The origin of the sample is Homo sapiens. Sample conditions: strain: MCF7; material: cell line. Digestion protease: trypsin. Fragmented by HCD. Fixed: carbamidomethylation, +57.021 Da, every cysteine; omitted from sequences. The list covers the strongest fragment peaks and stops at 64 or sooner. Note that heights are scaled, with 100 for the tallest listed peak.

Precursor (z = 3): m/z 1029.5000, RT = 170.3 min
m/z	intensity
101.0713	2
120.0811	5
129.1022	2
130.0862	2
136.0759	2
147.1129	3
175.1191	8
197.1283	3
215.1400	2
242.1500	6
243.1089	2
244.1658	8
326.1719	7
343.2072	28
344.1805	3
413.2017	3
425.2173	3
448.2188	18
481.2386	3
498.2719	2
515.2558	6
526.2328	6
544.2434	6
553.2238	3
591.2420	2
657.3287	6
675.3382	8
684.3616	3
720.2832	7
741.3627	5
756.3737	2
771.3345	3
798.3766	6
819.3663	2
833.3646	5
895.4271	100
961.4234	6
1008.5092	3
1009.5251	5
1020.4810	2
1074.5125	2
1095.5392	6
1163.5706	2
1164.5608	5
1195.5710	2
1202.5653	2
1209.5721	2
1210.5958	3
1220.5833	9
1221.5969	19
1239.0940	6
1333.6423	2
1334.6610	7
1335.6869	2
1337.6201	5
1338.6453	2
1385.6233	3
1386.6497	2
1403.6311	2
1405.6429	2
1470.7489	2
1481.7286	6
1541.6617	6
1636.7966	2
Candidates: {"ITELSMPSDQYELQLQNSIPGPEGDPAR via the M+1 peak": "highly likely"}
PTMs: none
Share of listed intensity explained: 60%
Backbone bonds with an ion: 13 of 27
Source protein: Nuclear pore membrane glycoprotein 210 (NUP210, Q8TEM1)
Precursor neutral mass: 3085.478 Da (M+1 peak)
Explained peaks: [(175.1191, "y1 +R"), (343.2072, "y3 +PA"), (515.2558, "y5 +GD"), (741.3627, "y7 +PE"), (798.3766, "y8 +G"), (895.4271, "y9 +P"), (448.2188, "y9^2"), (1008.5092, "y10 +I"), (1095.5392, "y11 +S"), (1209.5721, "y12 +N"), (1337.6201, "y13 +Q"), (215.1400, "b2 +IT"), (344.1805, "b3 +E"), (675.3382, "b6 +LSM"), (197.1283, "b2-H2O"), (326.1719, "b3-H2O"), (657.3287, "b6-H2O"), (242.1500, "int. LQ"), (243.1089, "int. QN"), (553.2238, "int. PGPEGD"), (591.2420, "int. PSDQY"), (720.2832, "int. PSDQYE"), (101.0713, "imm. Q"), (136.0759, "imm. Y")]